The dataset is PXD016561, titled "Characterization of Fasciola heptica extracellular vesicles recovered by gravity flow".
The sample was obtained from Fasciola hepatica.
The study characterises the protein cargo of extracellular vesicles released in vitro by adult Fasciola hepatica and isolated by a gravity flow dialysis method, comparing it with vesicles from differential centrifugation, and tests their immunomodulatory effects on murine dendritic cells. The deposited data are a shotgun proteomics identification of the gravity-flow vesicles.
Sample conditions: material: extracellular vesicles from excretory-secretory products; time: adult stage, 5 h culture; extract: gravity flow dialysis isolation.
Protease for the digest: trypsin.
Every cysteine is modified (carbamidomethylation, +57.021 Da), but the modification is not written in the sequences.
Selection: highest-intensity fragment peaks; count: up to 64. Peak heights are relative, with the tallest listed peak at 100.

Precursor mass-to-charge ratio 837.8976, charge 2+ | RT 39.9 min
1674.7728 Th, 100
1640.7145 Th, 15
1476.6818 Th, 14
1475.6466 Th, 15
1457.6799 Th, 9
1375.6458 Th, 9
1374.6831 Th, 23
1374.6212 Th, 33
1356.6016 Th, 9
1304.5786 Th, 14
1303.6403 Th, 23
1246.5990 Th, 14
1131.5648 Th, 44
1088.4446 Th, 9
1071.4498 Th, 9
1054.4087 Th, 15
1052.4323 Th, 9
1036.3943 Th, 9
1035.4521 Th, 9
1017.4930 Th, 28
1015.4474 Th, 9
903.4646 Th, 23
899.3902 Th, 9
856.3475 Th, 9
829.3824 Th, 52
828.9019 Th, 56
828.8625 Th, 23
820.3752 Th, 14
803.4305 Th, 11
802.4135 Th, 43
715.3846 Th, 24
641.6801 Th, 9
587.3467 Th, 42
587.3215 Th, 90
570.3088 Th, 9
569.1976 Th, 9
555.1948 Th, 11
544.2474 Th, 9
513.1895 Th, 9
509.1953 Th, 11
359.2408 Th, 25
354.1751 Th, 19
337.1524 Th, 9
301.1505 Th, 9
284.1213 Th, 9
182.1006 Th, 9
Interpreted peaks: 284.12 is b3-NH3; 301.15 is b3; 354.18 is b4-H2O; 359.24 is y3; 570.31 is y5-NH3; 587.32 is y5; 715.38 is y6; 802.41 is y7; 828.90 is p-H2O 2+; 829.38 is p-NH3 2+; 856.35 is b9-NH3; 903.46 is y8; 1017.49 is y9; 1071.45 is b11-NH3; 1088.44 is b11; 1131.56 is y10; 1246.60 is y11; 1356.60 is y13-H2O; 1374.62 is y13; 1457.68 is y14-H2O; 1674.77 is p
Match: QATAGDNNTSQPMALR, probability 0.99
Modifications: none | Precursor mass error: +0.9 ppm | Bonds covered: 9 of 15 | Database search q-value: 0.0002 | Protein: Acyl-CoA-binding protein 2 (D915_010314, A0A4E0RQ56) | Species: Fasciola hepatica | Neutral mass: 1673.781 Da